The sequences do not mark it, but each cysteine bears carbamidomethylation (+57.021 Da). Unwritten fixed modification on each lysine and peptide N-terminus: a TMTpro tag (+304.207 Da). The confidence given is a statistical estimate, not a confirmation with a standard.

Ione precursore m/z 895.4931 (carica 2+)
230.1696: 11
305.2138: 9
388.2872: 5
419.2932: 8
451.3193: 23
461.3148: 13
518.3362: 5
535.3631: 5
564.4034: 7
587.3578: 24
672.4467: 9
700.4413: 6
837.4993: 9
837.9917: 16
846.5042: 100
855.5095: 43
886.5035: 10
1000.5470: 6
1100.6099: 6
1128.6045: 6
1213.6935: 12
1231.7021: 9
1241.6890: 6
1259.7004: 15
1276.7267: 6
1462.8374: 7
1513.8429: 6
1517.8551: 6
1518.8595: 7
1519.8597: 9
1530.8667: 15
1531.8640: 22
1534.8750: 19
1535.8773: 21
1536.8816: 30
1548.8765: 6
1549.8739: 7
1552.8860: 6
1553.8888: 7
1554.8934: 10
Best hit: RGS[Phospho]IGENQIK
Certainty: 99%
Other contenders: none in contention
PTMs: phosphorylation on S3
Elemental formula: C61[13C]14H131N18[15N]4O25P
Monoisotopic mass: 1788.9744 Da
Share of listed intensity explained: 41%
Backbone bonds with an ion: 4 of 9
Protein match: Isoform 4 of Caldesmon (CALD1, Q05682-4)
Residues: 200-209
Protein's organism: Homo sapiens
Observed mass: 1788.972 Da
Residues the ladder does not order: S3-Q8
Interpreted peaks:
- y_1, 451.3193
- y_2, 564.4034
- b_1, 461.3148
- b_2, 518.3362
- y_9-H3PO4, 1231.7021
- b_3-H3PO4, 587.3578
- b_4-H3PO4, 700.4413
- b_7-H3PO4, 1000.5470
- b_8-H3PO4, 1128.6045
- b_9-H3PO4, 1241.6890
- p-H3PO4++, 846.5042
- p-H2O++, 886.5035
- cleaved tag, 305.2138

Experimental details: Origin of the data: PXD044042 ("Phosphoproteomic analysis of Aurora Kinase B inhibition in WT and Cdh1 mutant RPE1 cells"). Organism: Homo sapiens. Sample conditions: strain: RPE1; material: cells; tmt mix: wild type and Cdh1 mutant, barasertib and untreated. The protein sample was treated with trypsin for digestion. Fragment spectra were generated by HCD and measured on Orbitrap Eclipse.